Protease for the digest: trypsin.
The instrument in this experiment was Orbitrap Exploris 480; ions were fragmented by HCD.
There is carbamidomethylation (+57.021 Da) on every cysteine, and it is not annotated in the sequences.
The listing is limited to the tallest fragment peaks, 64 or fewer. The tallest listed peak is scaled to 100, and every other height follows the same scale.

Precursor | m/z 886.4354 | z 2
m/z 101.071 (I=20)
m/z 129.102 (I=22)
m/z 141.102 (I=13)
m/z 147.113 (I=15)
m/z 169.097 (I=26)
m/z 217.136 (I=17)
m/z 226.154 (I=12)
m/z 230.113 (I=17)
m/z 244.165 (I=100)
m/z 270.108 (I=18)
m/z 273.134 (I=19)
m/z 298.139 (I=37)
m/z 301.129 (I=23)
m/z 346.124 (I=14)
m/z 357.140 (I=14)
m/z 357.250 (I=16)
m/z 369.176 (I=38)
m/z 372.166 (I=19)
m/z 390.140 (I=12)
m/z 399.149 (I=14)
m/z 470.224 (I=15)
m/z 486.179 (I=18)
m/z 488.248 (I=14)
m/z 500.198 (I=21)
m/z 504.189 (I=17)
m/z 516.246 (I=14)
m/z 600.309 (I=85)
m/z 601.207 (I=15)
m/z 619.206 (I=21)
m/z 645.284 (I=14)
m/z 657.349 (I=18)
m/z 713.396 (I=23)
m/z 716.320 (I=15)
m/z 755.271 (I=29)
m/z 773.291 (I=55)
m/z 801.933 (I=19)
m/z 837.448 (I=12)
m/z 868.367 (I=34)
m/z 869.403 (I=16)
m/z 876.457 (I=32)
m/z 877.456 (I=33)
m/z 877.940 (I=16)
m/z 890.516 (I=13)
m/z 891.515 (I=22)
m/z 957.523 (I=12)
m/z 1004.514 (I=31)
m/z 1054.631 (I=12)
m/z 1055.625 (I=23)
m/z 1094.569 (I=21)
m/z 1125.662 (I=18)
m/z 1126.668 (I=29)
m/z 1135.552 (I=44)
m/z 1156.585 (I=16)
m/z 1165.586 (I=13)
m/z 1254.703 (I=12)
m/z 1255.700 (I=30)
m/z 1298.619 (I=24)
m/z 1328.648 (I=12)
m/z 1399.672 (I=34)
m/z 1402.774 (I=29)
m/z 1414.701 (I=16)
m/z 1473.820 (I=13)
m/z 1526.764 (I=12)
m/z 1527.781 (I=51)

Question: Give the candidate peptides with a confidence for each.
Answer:
  MLQTYMQYIPAEQR	0.90

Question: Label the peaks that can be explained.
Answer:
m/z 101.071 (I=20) imm. Q
m/z 129.102 (I=22) unknown
m/z 141.102 (I=13) unknown
m/z 147.113 (I=15) unknown
m/z 169.097 (I=26) unknown
m/z 217.136 (I=17) a2
m/z 226.154 (I=12) unknown
m/z 230.113 (I=17) unknown
m/z 244.165 (I=100) unknown
m/z 270.108 (I=18) unknown
m/z 273.134 (I=19) unknown
m/z 298.139 (I=37) unknown
m/z 301.129 (I=23) unknown
m/z 346.124 (I=14) unknown
m/z 357.140 (I=14) unknown
m/z 357.250 (I=16) unknown
m/z 369.176 (I=38) unknown
m/z 372.166 (I=19) unknown
m/z 390.140 (I=12) unknown
m/z 399.149 (I=14) unknown
m/z 470.224 (I=15) unknown
m/z 486.179 (I=18) unknown
m/z 488.248 (I=14) unknown
m/z 500.198 (I=21) unknown
m/z 504.189 (I=17) unknown
m/z 516.246 (I=14) unknown
m/z 600.309 (I=85) y5
m/z 601.207 (I=15) unknown
m/z 619.206 (I=21) unknown
m/z 645.284 (I=14) unknown
m/z 657.349 (I=18) unknown
m/z 713.396 (I=23) y6
m/z 716.320 (I=15) unknown
m/z 755.271 (I=29) unknown
m/z 773.291 (I=55) unknown
m/z 801.933 (I=19) unknown
m/z 837.448 (I=12) unknown
m/z 868.367 (I=34) unknown
m/z 869.403 (I=16) unknown
m/z 876.457 (I=32) y7
m/z 877.456 (I=33) y7 isotope
m/z 877.940 (I=16) unknown
m/z 890.516 (I=13) unknown
m/z 891.515 (I=22) unknown
m/z 957.523 (I=12) unknown
m/z 1004.514 (I=31) y8
m/z 1054.631 (I=12) unknown
m/z 1055.625 (I=23) unknown
m/z 1094.569 (I=21) unknown
m/z 1125.662 (I=18) unknown
m/z 1126.668 (I=29) unknown
m/z 1135.552 (I=44) y9
m/z 1156.585 (I=16) unknown
m/z 1165.586 (I=13) unknown
m/z 1254.703 (I=12) unknown
m/z 1255.700 (I=30) unknown
m/z 1298.619 (I=24) y10
m/z 1328.648 (I=12) unknown
m/z 1399.672 (I=34) y11
m/z 1402.774 (I=29) unknown
m/z 1414.701 (I=16) unknown
m/z 1473.820 (I=13) unknown
m/z 1526.764 (I=12) unknown
m/z 1527.781 (I=51) unknown